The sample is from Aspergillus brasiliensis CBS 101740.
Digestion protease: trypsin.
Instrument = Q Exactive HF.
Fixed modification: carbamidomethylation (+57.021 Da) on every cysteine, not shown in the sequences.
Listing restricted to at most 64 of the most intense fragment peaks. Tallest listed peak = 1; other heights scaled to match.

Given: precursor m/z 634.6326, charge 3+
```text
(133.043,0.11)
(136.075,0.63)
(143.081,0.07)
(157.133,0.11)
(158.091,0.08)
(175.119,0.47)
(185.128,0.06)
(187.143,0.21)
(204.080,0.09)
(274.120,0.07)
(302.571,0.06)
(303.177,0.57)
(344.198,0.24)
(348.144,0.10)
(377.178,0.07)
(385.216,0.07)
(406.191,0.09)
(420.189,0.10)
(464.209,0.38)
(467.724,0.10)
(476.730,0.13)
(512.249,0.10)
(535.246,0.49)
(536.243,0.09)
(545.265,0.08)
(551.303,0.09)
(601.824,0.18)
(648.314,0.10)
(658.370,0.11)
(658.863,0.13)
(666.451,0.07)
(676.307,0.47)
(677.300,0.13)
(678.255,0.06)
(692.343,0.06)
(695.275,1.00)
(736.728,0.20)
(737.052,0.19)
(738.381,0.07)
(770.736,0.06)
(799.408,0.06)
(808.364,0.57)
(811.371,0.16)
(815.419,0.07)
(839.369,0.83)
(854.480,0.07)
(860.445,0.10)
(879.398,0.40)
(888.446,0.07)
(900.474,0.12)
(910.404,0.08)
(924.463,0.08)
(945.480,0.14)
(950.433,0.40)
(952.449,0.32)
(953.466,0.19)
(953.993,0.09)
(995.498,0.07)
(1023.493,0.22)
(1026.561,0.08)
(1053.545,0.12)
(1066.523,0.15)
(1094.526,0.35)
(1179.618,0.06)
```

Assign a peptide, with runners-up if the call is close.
{"TRDATMYLAALCASSDR": 0.99}

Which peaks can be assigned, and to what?
133.043: imm(C(cam)); 136.075: imm(Y); 143.081: int AA; 157.133: int LA-28; 158.091: y1-17; 175.119: y1; 185.128: int LA; 274.120: int LC; 348.144: y6(2+); 377.178: y3; 420.189: b7(2+); 464.209: y4; 467.724: b8-18(2+); 476.730: b8(2+); 512.249: b9(2+); 535.246: y5; 545.265: b5; 648.314: a6; 676.307: b6; 678.255: y6-17; 695.275: y6; 808.364: y7; 811.371: a7; 839.369: b7; 879.398: y8; 924.463: a8; 950.433: y9; 952.449: b8; 995.498: a9; 1023.493: b9; 1094.526: b10

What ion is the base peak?
That peak, m/z 695.275, is y6: the last 6 residues (CASSDR), charge 1+.

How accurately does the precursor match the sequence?
The calculated value is m/z 634.6330, and the resulting error is -0.6 ppm.